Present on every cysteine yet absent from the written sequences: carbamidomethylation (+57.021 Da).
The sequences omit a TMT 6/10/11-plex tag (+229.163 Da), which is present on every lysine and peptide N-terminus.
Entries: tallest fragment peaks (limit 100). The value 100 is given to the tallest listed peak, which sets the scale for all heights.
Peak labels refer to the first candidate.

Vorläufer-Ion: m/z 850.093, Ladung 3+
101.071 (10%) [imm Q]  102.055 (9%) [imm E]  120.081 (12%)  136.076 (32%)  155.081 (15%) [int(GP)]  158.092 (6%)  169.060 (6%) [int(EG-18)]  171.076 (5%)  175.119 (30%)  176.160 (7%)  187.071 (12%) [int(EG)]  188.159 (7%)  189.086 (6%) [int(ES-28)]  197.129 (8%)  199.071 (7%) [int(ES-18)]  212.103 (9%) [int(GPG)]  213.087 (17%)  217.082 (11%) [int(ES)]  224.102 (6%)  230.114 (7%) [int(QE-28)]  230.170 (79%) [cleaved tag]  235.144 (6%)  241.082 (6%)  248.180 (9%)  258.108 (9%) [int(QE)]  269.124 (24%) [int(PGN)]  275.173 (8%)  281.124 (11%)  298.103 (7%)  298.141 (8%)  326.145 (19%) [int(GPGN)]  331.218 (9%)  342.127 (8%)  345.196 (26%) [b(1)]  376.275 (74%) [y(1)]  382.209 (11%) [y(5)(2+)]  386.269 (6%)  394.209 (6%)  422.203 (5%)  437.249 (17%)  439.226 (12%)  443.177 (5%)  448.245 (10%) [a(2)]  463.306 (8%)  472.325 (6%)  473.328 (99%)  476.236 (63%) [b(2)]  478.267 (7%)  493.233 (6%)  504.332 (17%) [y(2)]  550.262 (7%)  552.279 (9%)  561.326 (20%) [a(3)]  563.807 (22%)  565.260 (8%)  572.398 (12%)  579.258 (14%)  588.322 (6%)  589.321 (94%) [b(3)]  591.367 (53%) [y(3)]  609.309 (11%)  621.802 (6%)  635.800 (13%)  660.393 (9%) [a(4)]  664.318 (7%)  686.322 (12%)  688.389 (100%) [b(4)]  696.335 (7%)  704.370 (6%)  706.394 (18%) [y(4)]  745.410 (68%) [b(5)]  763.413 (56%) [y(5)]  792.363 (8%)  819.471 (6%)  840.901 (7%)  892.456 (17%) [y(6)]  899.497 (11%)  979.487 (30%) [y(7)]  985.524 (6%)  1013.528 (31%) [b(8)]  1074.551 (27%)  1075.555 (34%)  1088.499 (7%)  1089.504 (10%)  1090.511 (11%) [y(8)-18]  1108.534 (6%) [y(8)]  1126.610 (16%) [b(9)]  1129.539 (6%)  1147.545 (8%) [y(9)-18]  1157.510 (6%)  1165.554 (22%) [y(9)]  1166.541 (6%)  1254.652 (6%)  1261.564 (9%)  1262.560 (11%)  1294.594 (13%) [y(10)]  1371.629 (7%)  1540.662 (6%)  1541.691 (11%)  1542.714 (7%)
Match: DMIVGPGNLQEGESEGDSQK
How sure: secure
Also possible: none close
Mods: only the fixed ones; Formula: C100[13C]8H176N26[15N]2O40S; Intensity explained: 58%; Cleavages seen: 17 of 19; Precursor neutral mass: 2547.257 Da; Specificity: one end was not made by the enzyme; Order not shown by the fragments: P6-N8

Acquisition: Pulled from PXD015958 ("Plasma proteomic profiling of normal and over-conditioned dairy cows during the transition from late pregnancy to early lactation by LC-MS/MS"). The sample analysed here came from Bos taurus. The sample: strain: Holstein; material: blood plasma. enzyme=trypsin. Run on Q Exactive Plus.